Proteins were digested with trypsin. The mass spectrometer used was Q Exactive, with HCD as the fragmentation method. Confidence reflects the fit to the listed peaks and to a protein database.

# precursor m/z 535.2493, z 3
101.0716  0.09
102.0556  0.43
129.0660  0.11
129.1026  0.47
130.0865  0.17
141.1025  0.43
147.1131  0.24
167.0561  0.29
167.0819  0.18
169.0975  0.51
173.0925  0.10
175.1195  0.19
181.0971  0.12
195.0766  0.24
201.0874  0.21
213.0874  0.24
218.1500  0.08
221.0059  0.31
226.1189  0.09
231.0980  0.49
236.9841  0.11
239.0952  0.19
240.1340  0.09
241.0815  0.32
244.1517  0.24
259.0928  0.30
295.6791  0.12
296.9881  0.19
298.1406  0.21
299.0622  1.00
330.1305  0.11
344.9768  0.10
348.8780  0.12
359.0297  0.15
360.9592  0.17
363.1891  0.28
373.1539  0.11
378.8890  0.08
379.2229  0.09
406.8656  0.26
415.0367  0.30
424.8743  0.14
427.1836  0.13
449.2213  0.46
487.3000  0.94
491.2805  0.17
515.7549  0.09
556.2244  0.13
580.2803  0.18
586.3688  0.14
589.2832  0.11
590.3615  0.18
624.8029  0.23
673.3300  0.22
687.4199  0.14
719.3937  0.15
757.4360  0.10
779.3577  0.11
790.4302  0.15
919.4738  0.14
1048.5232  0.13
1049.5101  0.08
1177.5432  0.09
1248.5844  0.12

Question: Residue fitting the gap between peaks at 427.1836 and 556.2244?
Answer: That is a gap of 129.0408, so it matches glutamate (E) (residue mass 129.0426).

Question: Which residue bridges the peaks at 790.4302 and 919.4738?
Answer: The gap equals 129.0436 and corresponds to glutamate (E), which has a residue mass of 129.0426.

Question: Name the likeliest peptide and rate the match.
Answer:
  EEPAEEEAEVKSEK (confidence 0.99)

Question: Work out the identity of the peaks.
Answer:
102.06  a1
129.10  y1-H2O
130.09  y1-NH3
147.11  y1
173.09  y3-H2O^2+
231.10  a2
241.08  b2-H2O
259.09  b2
295.68  y5^2+
298.14  internal-EPA
330.13  internal-AEE
363.19  y3
427.18  b4
449.22  y12^3+
491.28  y4
515.75  y9-H2O^2+
556.22  b5
580.28  y10-H2O^2+
589.28  y10^2+
624.80  y11^2+
673.33  y12^2+
719.39  y6
790.43  y7
919.47  y8
1048.52  y9
1248.58  y11